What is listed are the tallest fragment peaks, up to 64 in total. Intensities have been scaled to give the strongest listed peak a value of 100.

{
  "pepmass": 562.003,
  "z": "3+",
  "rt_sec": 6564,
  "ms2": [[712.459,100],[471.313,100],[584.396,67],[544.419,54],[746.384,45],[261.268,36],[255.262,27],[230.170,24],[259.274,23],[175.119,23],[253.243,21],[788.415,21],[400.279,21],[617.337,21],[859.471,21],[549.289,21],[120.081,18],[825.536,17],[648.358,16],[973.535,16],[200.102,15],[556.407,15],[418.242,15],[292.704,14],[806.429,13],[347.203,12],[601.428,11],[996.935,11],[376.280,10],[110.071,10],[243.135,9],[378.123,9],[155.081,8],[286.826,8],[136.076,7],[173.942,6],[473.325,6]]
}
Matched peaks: 175.119 y1, 200.102 AQ internal, 230.170 whole tag, 243.135 LE internal, 347.203 y3, 400.279 b2, 418.242 y4, 471.313 b3, 584.396 b4, 617.337 y6, 712.459 b5, 746.384 y7, 825.536 b6, 859.471 y8
First choice: [TMT6plex]-GIALQLLEAQAATR (0.99)
Elemental formula: C71[13C]4H131N20[15N]O22
Calculated mass: 1682.9882 Da
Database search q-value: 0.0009
Protein: Epiplakin (Eppk1, Q8R0W0)
Taxon: Mus musculus
Precursor neutral mass: 1682.987 Da

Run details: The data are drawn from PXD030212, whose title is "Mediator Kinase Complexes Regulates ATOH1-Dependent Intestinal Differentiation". The sample material stems from Mus musculus. Conditions of this sample: material: small intestinal organoids. Protein cleavage by trypsin. Instrument of acquisition: Orbitrap Exploris 480.